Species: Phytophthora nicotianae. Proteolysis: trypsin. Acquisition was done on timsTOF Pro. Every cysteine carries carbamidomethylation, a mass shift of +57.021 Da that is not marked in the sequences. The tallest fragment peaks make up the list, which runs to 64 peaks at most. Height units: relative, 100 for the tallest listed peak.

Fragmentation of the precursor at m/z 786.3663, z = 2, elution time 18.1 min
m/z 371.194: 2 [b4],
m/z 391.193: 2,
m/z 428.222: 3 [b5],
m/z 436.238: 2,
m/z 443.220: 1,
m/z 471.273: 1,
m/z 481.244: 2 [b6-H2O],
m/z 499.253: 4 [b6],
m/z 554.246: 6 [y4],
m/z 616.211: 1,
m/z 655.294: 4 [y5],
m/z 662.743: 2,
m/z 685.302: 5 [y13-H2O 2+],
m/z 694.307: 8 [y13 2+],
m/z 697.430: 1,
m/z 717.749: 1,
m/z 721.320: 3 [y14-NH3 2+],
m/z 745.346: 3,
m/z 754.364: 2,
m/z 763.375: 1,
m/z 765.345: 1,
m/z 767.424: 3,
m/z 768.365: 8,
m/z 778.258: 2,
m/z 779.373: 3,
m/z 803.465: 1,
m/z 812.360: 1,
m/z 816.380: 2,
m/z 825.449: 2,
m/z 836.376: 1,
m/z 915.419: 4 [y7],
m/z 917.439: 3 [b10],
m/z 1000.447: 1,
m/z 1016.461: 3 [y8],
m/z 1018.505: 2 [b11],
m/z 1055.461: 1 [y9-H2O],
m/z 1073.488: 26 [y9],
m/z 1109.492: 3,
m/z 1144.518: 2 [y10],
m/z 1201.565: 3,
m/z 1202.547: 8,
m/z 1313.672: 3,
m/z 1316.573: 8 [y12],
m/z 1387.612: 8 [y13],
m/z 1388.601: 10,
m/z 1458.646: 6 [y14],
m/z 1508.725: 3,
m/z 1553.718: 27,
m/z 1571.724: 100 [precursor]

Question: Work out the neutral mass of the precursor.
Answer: By the relation M = (m/z − 1.00728) × 2, M is 1570.718 Da.

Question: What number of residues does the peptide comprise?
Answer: Residue count: 15.

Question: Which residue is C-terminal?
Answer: Lysine, written K.

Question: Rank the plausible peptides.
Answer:
* LAADGAGTM[+15.9949]LTYEDK (near certain)

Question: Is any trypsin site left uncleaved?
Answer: None.

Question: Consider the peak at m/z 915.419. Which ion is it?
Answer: m/z 915.419 is labelled y7, which refers to the last 7 residues (MLTYEDK), charge 1+.